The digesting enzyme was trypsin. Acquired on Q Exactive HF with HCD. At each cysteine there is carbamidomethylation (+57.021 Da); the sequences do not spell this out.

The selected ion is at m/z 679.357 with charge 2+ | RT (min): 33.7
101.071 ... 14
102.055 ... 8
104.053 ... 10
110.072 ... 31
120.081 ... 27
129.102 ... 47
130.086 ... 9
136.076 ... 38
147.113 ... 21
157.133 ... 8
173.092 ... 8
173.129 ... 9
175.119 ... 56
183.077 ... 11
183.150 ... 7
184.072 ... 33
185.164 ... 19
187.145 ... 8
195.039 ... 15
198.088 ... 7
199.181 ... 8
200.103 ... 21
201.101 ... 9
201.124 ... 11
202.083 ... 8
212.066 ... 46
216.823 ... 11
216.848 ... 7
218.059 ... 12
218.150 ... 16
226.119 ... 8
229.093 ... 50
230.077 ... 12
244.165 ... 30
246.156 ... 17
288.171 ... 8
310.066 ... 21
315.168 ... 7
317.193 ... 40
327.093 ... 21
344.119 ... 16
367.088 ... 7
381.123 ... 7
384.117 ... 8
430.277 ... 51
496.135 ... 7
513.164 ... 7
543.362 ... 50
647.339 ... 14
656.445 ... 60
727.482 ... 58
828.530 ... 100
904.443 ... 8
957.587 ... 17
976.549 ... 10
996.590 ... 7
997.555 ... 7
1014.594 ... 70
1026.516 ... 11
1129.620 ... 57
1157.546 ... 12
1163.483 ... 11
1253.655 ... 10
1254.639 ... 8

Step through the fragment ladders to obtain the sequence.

Charge 2+ and m/z 679.357 put the neutral mass of the precursor at 1356.699 Da.

The y series goes from the C-terminus, and its starting value is water plus a proton (19.018):
y1 175.119: +156.101 = R
y2 246.156: +71.037 = A
y3 317.193: +71.037 = A
y4 430.277: +113.084 = L/I
y5 543.362: +113.085 = L/I
y6 656.445: +113.083 = L/I
y7 727.482: +71.037 = A
y8 828.530: +101.048 = T
y? 1014.594: +186.064 = possibly W, or A + D, or E + G (order not shown)
y? 1129.620: +115.026 = D
From the last y ion to the whole peptide (MH+): 228.09 = possibly M + P, or N + N (order not shown)

b series (read from the N-terminus; start 1.007, a proton):
b2 229.093: +228.086 = possibly M + P, or N + N (order not shown)
b3 344.119: +115.026 = D

The steps fix {228.086}D{186.064}TALLLAAR, where a mass stands for residues that they leave open. L is written for L/I.

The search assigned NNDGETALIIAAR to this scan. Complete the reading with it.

228.086 = NN (calculated 228.086)
186.064 = GE (calculated 186.064)
The whole peptide comes to 1356.700 Da, against 1356.699 measured.

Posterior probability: 99%
Peaks accounted for:
immonium E: 102.055
int(TA): 173.092
y1: 175.119
a2: 201.101
int(ND-CO): 202.083
b2-NH3: 212.066
b2: 229.093
int(ND): 230.077
y2: 246.156
y3: 317.193
b3-NH3: 327.093
b3: 344.119
b4-NH3: 384.117
y4: 430.277
y5: 543.362
y6: 656.445
y7: 727.482
y8: 828.530
y10-H2O: 996.590
y10: 1014.594
y11: 1129.620